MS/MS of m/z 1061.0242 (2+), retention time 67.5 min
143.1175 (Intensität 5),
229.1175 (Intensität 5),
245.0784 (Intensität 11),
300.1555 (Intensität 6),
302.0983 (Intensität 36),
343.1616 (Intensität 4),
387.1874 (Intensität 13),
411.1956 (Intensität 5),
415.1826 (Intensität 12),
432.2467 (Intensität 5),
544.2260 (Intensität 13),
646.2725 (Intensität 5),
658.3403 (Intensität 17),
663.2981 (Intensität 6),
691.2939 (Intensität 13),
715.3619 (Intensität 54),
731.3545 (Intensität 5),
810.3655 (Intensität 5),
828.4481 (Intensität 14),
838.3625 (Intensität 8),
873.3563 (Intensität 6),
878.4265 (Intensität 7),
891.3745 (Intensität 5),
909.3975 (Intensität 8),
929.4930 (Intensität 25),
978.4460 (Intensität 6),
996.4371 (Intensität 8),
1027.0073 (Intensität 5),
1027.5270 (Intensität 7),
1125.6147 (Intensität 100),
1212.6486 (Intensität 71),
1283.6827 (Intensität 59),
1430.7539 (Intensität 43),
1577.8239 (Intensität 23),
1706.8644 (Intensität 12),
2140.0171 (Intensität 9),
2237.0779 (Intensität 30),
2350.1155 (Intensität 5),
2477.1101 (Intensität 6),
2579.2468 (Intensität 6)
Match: DEGIEFFASPVTLGPEGVEK (firm)
Formula: C96H145N21O33
Error: +1.2 ppm
Share of listed intensity explained: 83%
Peak labels: 432.2467 y4; 658.3403 y6; 715.3619 y7; 828.4481 y8; 929.4930 y9; 1125.6147 y11; 1212.6486 y12; 1283.6827 y13; 1430.7539 y14; 1577.8239 y15; 1706.8644 y16; 245.0784 b2; 302.0983 b3; 415.1826 b4; 544.2260 b5; 691.2939 b6; 838.3625 b7; 909.3975 b8; 996.4371 b9; 387.1874 a4; 663.2981 a6; 810.3655 a7; 229.1175 int. VE; 300.1555 int. EGI

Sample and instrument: The proteins underwent trypsin digestion.